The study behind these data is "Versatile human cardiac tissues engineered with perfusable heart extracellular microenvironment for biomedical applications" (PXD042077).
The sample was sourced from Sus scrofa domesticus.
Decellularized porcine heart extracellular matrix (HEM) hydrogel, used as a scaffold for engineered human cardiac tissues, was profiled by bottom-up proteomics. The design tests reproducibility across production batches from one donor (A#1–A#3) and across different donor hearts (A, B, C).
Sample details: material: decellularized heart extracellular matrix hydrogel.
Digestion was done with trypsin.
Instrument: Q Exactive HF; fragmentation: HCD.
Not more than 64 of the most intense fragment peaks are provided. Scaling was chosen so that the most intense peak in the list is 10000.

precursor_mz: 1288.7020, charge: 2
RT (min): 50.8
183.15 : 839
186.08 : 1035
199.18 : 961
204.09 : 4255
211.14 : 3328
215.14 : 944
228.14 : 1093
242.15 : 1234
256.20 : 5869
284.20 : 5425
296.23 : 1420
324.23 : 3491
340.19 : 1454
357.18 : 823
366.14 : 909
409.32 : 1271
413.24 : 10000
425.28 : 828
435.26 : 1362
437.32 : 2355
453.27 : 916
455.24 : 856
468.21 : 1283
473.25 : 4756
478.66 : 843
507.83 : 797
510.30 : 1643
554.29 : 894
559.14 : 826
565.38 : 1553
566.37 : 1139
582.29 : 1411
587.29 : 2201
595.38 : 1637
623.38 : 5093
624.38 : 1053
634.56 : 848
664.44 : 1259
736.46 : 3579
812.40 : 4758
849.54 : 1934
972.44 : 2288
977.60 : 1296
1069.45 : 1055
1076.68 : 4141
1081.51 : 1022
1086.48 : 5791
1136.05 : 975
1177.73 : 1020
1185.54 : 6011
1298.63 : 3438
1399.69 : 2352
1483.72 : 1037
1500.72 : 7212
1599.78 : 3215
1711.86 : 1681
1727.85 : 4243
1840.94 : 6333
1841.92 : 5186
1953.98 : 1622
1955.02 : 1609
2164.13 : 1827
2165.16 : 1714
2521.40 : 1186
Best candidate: (cam)-LLEPLIIQVTTLVNC(cam)PQNPSNR
Match probability: 75%
Runners-up: another sequence or form (confidence 25%)
Neutral mass: 2575.389 Da
Assignments:
b(3) 413.24
y(13) 1500.72
y(16) 1840.94
y(10) 1185.54
a(2) 256.20
y(9) 1086.48
b(2) 284.20
b(5) 623.38
y(7) 812.40
y(4) 473.25
y(15) 1727.85
b(9) 1076.68
b(6) 736.46
internal PLI 324.23
y(11) 1298.63
internal PL 211.14
y(14) 1599.78
internal PLII 437.32
y(12) 1399.69
y(8) 972.44
y(5) 587.29
b(7) 849.54
y(19) 2164.13
b(4) 510.30
a(5) 595.38
internal PLIIQ 565.38
internal LEP 340.19
b(8) 977.60
internal PLIIQV 664.44
internal IQ 242.15
internal QV 228.14
y(9)-NH3 1069.45
y(13)-NH3 1483.72
b(10) 1177.73
internal TL 215.14
internal LEPL 453.27
y(4)-H2O 455.24
internal PL-CO 183.15